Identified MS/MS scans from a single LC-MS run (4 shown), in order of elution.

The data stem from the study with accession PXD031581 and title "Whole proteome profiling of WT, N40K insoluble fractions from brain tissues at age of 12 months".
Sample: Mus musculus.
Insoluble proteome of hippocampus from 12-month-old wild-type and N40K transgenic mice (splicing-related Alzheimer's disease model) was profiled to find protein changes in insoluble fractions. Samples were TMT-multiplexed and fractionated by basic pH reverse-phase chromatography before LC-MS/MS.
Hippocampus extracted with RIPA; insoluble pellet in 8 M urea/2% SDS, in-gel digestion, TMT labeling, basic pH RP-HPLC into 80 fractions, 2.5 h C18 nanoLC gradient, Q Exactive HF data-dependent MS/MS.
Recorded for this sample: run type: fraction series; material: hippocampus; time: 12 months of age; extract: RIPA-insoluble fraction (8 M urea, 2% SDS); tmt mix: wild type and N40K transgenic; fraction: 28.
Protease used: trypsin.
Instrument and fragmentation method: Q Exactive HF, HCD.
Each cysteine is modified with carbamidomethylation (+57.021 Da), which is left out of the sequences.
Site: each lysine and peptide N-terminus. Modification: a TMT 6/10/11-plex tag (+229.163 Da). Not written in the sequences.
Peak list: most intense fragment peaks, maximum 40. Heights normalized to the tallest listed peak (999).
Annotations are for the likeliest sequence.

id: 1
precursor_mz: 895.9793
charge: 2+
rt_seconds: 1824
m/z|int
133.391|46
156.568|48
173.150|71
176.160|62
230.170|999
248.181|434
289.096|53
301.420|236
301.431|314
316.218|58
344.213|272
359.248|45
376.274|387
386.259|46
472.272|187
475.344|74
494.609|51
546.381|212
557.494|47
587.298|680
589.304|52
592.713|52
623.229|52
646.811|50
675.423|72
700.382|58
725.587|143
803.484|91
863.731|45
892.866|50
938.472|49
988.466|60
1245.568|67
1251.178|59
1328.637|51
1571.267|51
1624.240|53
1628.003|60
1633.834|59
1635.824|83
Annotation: whole tag at 230.170; internal CQ at 289.096; a_1 at 316.218; b_1 at 344.213; y_1-NH3 at 359.248; y_1 at 376.274; b_2 at 472.272; y_2 at 475.344; y_3 at 546.381; b_3 at 587.298; y_4 at 675.423; b_4 at 700.382; y_5 at 803.484; b_6 at 988.466; b_8 at 1245.568
Rank 1: NQDLCQQEAVK
Est. probability: 0.99
Elemental formula: C69[13C]8H129N19[15N]2O25S; Matched intensity: 59%; Bond coverage: 9 of 10

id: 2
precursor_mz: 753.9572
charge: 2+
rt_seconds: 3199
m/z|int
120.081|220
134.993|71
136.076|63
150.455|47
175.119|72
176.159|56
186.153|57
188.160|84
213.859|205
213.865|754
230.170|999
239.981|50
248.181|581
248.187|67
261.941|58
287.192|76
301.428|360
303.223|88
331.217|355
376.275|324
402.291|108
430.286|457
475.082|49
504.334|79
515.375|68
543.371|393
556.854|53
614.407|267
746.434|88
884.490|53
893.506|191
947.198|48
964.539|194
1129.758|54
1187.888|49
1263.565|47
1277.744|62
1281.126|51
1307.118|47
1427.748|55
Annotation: Imm-F at 120.081; whole tag at 230.170; a_1 at 303.223; b_1 at 331.217; y_1 at 376.275; a_2 at 402.291; b_2 at 430.286; y_2 at 504.334; a_3 at 515.375; b_3 at 543.371; b_4 at 614.407; y_5 at 746.434; y_6 at 893.506; y_7 at 964.539
Rank 1: TVIAFGGQQK
Est. probability: 0.99
Elemental formula: C63[13C]8H117N15[15N]2O18; Matched intensity: 55%; Bond coverage: 7 of 9

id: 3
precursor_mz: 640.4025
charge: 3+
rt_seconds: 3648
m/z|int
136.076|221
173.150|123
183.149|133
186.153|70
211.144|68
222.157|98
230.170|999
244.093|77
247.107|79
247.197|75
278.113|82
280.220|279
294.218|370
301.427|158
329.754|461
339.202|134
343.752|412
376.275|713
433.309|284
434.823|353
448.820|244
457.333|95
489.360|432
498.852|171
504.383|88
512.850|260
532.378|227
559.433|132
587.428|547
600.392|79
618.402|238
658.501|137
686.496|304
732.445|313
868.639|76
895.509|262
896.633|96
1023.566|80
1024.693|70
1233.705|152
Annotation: Imm-Y at 136.076; internal PL-CO at 183.149; internal PL at 211.144; whole tag at 230.170; internal NE at 244.093; internal YN at 278.113; b_1++ at 294.218; internal PLQ at 339.202; b_2++ at 343.752; y_1 at 376.275; b_4++ at 448.820; y_2 at 489.360; b_5++ at 512.850; a_1 at 559.433; b_1 at 587.428; y_3-H2O at 600.392; y_3 at 618.402; a_2 at 658.501; b_2 at 686.496; y_4 at 732.445; a_4 at 868.639; y_5 at 895.509; b_4 at 896.633; y_6 at 1023.566; b_5 at 1024.693; y_8 at 1233.705
Rank 1: KVPLQYNELK
Est. probability: 0.99
Elemental formula: C81[13C]12H154N17[15N]3O22; Matched intensity: 72%; Bond coverage: 8 of 9

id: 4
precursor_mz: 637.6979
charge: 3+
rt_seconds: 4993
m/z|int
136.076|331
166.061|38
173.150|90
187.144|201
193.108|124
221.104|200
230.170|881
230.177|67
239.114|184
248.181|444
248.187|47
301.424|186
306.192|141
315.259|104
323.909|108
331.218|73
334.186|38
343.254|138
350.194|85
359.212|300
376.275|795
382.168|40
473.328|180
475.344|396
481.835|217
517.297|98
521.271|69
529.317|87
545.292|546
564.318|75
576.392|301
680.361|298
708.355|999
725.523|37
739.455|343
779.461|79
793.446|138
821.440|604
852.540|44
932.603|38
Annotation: Imm-Y at 136.076; internal HT-H2O at 221.104; whole tag at 230.170; internal HT at 239.114; a_1 at 331.218; b_1 at 359.212; y_1 at 376.275; y_2 at 475.344; a_2 at 517.297; b_6-H2O++ at 521.271; b_2 at 545.292; y_3 at 576.392; a_3 at 680.361; b_3 at 708.355; y_4 at 739.455; a_4 at 793.446; b_4 at 821.440; y_5 at 852.540
Rank 1: EWYIHTIYTVK
Est. probability: 0.99
Elemental formula: C87[13C]8H141N17[15N]2O22; Matched intensity: 72%; Bond coverage: 9 of 10